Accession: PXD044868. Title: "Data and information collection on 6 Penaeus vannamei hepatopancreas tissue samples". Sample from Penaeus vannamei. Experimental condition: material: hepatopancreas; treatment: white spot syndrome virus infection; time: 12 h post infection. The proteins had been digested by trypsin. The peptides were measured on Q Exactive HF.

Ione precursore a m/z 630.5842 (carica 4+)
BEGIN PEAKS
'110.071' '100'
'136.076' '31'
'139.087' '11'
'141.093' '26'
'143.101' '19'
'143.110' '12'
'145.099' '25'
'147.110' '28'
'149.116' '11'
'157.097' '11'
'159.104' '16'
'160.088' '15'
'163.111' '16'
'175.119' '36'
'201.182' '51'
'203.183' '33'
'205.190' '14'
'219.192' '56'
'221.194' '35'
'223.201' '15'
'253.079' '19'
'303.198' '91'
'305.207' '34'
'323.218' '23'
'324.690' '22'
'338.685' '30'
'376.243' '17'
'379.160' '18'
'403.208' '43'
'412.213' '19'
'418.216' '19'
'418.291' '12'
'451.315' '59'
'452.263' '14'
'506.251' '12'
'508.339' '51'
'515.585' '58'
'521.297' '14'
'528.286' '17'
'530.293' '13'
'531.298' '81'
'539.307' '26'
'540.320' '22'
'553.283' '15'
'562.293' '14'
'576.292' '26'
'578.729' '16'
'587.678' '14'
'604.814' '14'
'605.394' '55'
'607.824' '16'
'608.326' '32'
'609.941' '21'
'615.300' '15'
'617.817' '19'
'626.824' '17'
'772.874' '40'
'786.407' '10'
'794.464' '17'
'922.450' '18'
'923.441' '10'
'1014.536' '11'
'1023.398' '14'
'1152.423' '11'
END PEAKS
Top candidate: (itraq8)-RDYFGAHTYELADAPGK(itraq8) (0.99)
Modifications: an iTRAQ 8-plex tag on the N-terminus and an iTRAQ 8-plex tag on K17; Calculated monoisotopic mass: 2518.3066 Da; Error: +0.4 ppm; Explained intensity: 37%; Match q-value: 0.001; Neutral mass: 2518.308 Da; Cleavage: one end was not made by the enzyme
Annotated peaks:
BEGIN PEAKS
'110.071' '100' = immonium H
'136.076' '31' = immonium Y
'139.087' '11' = ?
'141.093' '26' = ?
'143.101' '19' = ?
'143.110' '12' = ?
'145.099' '25' = ?
'147.110' '28' = ?
'149.116' '11' = ?
'157.097' '11' = ?
'159.104' '16' = ?
'160.088' '15' = ?
'163.111' '16' = ?
'175.119' '36' = ?
'201.182' '51' = ?
'203.183' '33' = ?
'205.190' '14' = ?
'219.192' '56' = ?
'221.194' '35' = ?
'223.201' '15' = ?
'253.079' '19' = ?
'303.198' '91' = y(3) 2+
'305.207' '34' = ?
'323.218' '23' = ?
'324.690' '22' = ?
'338.685' '30' = ?
'376.243' '17' = ?
'379.160' '18' = ?
'403.208' '43' = ?
'412.213' '19' = ?
'418.216' '19' = b(8) 3+
'418.291' '12' = ?
'451.315' '59' = y(1)
'452.263' '14' = ?
'506.251' '12' = ?
'508.339' '51' = y(2)
'515.585' '58' = b(10) 3+
'521.297' '14' = ?
'528.286' '17' = ?
'530.293' '13' = ?
'531.298' '81' = ?
'539.307' '26' = ?
'540.320' '22' = ?
'553.283' '15' = b(11) 3+
'562.293' '14' = ?
'576.292' '26' = b(7) 2+
'578.729' '16' = ?
'587.678' '14' = ?
'604.814' '14' = ?
'605.394' '55' = y(3)
'607.824' '16' = ?
'608.326' '32' = ?
'609.941' '21' = ?
'615.300' '15' = b(13) 3+
'617.817' '19' = b(8)-H2O 2+
'626.824' '17' = b(8) 2+
'772.874' '40' = b(10) 2+
'786.407' '10' = ?
'794.464' '17' = ?
'922.450' '18' = b(13) 2+
'923.441' '10' = ?
'1014.536' '11' = b(6)
'1023.398' '14' = ?
'1152.423' '11' = ?
END PEAKS